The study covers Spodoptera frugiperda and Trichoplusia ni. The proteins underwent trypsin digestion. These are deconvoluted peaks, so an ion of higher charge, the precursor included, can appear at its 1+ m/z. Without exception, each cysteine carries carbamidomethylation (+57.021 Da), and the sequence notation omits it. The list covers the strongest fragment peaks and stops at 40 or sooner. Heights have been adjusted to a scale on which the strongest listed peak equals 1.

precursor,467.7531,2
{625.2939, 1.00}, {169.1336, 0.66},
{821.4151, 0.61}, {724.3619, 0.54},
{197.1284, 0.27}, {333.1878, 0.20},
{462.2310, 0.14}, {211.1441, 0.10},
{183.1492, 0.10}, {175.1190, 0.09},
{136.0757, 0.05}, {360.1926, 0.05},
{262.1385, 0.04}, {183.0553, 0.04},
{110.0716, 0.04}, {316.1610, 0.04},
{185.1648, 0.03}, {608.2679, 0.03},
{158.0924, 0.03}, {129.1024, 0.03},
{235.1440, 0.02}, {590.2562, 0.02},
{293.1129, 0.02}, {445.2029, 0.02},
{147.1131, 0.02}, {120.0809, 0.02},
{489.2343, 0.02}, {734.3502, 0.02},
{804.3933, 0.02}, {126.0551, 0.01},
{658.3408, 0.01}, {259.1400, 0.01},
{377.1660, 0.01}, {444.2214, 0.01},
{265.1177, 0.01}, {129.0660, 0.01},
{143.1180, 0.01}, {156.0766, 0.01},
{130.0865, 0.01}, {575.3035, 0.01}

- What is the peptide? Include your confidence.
  IPVYEGTR
Reliability: firm

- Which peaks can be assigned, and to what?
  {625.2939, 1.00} y5, {169.1336, 0.66} int PV-CO,
{821.4151, 0.61} y7, {724.3619, 0.54} y6,
{197.1284, 0.27} int PV, {333.1878, 0.20} y3,
{462.2310, 0.14} y4, {211.1441, 0.10} b2,
{183.1492, 0.10} a2, {175.1190, 0.09} y1,
{136.0757, 0.05} imm. Y, {360.1926, 0.05} int PVY,
{262.1385, 0.04} ?, {183.0553, 0.04} ?,
{110.0716, 0.04} ?, {316.1610, 0.04} y3-NH3,
{185.1648, 0.03} ?, {608.2679, 0.03} y5-NH3,
{158.0924, 0.03} y1-NH3, {129.1024, 0.03} ?,
{235.1440, 0.02} ?, {590.2562, 0.02} ?,
{293.1129, 0.02} int YE, {445.2029, 0.02} y4-NH3,
{147.1131, 0.02} ?, {120.0809, 0.02} ?,
{489.2343, 0.02} int PVYE, {734.3502, 0.02} ?,
{804.3933, 0.02} y7-NH3, {126.0551, 0.01} ?,
{658.3408, 0.01} ?, {259.1400, 0.01} y2-NH3,
{377.1660, 0.01} ?, {444.2214, 0.01} y4-H2O,
{265.1177, 0.01} int YE-CO, {129.0660, 0.01} ?,
{143.1180, 0.01} ?, {156.0766, 0.01} ?,
{130.0865, 0.01} ?, {575.3035, 0.01} ?

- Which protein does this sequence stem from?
  LOW QUALITY PROTEIN: unextended protein (LOC118278727, A0A9R0E5W7, Spodoptera frugiperda), residues 639 to 646 (other genes whose proteins hold it: 3).

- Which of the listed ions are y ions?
  y1, y3, y4, y5, y6 and y7.

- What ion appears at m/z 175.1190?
  Identity of m/z 175.1190: y1 - the last residue (R), charge 1+.